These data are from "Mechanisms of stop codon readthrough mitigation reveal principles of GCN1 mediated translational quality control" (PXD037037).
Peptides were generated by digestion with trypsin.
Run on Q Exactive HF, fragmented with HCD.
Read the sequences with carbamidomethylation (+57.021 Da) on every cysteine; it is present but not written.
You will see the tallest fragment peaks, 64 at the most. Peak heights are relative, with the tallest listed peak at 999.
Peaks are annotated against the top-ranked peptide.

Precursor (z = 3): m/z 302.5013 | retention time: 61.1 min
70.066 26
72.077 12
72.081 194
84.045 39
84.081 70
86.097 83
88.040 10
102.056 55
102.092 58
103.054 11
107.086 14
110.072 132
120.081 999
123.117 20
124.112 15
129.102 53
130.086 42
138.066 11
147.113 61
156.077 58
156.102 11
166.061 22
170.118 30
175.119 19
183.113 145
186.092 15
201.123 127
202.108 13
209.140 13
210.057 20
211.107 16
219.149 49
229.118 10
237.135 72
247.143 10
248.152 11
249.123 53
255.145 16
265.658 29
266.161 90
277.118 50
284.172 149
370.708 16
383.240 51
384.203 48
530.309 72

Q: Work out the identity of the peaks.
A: 147.113 -> y1 +K, 284.172 -> y2 +H, 383.240 -> y3 +V, 530.309 -> y4 +F, 265.658 -> y4++, 277.118 -> b2 +FE, 129.102 -> y1-H2O, 130.086 -> y1-NH3, 266.161 -> y2-H2O, 370.708 -> y6-H2O++, 249.123 -> a2, 201.123 -> int(EV-CO), 209.140 -> int(VH-CO), 211.107 -> int(EV-H2O), 219.149 -> int(VF-CO), 229.118 -> int(EV), 237.135 -> int(VH), 247.143 -> int(VF), 384.203 -> int(FVH), 72.081 -> V immonium, 84.045 -> E-H2O immonium, 84.081 -> K-NH3 immonium, 102.056 -> E immonium, 110.072 -> H immonium, 120.081 -> F immonium

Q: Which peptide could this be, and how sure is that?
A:
1) FEVFVHK 0.99